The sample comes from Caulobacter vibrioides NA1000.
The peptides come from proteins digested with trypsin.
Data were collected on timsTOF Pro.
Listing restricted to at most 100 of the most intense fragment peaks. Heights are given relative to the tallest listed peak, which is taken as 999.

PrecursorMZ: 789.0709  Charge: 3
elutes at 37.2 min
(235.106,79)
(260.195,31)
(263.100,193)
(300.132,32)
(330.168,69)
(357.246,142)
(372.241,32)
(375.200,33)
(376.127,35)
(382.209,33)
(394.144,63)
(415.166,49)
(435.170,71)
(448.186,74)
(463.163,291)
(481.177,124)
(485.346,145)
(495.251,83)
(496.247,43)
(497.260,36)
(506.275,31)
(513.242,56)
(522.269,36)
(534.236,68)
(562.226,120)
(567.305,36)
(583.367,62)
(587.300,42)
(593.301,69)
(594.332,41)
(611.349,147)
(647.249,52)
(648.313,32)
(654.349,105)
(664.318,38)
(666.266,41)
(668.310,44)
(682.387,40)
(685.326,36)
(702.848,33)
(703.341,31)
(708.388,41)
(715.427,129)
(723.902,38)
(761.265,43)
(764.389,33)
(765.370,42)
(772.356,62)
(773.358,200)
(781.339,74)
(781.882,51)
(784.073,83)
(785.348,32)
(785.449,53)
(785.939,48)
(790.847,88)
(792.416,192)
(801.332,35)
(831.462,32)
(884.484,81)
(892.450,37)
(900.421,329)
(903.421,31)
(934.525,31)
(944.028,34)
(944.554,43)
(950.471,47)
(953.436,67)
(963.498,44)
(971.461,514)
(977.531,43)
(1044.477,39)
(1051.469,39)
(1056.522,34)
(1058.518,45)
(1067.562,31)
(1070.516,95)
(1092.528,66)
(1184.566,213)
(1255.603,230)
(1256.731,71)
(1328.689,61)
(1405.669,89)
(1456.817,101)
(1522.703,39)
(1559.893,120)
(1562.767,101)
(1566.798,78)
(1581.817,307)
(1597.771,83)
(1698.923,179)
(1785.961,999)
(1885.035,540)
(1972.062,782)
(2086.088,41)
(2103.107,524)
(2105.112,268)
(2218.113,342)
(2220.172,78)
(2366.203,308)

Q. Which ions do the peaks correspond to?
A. y(16) (1785.961), y(18) (1972.062), y(17) (1885.035), y(19) (2103.107), y(20) (2218.113), b(4)-H2O (463.163), b(2) (263.100), y(15) (1698.923), y(4) (485.346), y(3) (357.246), y(6) (715.427), b(4) (481.177), b(5)-H2O (562.226), y(13) (1456.817), y(16)-H2O^2+ (884.484), a(2) (235.106), y(11) (1256.731), int SEL (330.168), b(3) (394.144), y(14)^2+ (785.449), y(18)-H2O^2+ (977.531), y(19)-NH3 (2086.088), b(3)-H2O (376.127), y(2) (260.195)

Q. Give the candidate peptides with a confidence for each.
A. FDMSVSELAEANKLDTEKPLK
P(correct): 0.99

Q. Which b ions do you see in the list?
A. b2, b3 and b4.